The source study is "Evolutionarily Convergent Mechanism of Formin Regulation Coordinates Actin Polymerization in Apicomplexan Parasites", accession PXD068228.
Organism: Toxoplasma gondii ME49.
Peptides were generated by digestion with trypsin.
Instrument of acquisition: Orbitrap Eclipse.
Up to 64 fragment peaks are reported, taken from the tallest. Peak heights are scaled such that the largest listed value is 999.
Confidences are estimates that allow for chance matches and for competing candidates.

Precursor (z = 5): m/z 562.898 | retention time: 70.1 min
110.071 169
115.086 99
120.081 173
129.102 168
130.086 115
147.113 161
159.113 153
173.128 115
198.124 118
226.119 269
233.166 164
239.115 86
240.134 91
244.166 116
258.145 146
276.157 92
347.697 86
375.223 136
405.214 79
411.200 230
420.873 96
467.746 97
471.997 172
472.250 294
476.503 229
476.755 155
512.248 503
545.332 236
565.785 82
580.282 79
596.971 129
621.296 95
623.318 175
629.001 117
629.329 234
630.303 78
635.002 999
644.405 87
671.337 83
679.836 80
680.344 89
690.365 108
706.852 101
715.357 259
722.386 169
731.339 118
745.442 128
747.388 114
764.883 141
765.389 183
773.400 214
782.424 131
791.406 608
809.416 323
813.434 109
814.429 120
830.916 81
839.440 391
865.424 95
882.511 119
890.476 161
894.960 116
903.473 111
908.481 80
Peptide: SSVHTPLSVPQNALSHSWHTVAVVEK (confidence 0.99)
Modified residues: none
Calculated mass: 2809.4511 Da
Share of listed intensity explained: 58%
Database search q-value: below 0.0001
Taxon: Toxoplasma gondii
Stretches of unproven order: S1-H4, P6-L7, A13-L14, S15-W18, A22-V23
Marked peaks: 110.07 = immonium H, 129.10 = y(1)-H2O, 130.09 = y(1)-NH3, 147.11 = y(1), 198.12 = internal-PQ-CO, 226.12 = internal-PQ, 239.12 = internal-HT, 258.15 = y(2)-H2O, 276.16 = y(2), 375.22 = y(3), 405.21 = b(8)++, 411.20 = b(4), 512.25 = b(5), 545.33 = y(5), 635.00 = y(17)+++, 644.41 = y(6), 690.37 = y(12)++, 722.39 = b(7), 745.44 = y(7), 773.40 = y(14)-H2O++, 782.42 = y(14)++, 791.41 = b(8)-H2O, 809.42 = b(8), 830.92 = y(15)-NH3++, 839.44 = y(15)++, 882.51 = y(8), 890.48 = b(9)-H2O, 894.96 = y(16)-NH3++, 903.47 = y(16)++, 908.48 = b(9)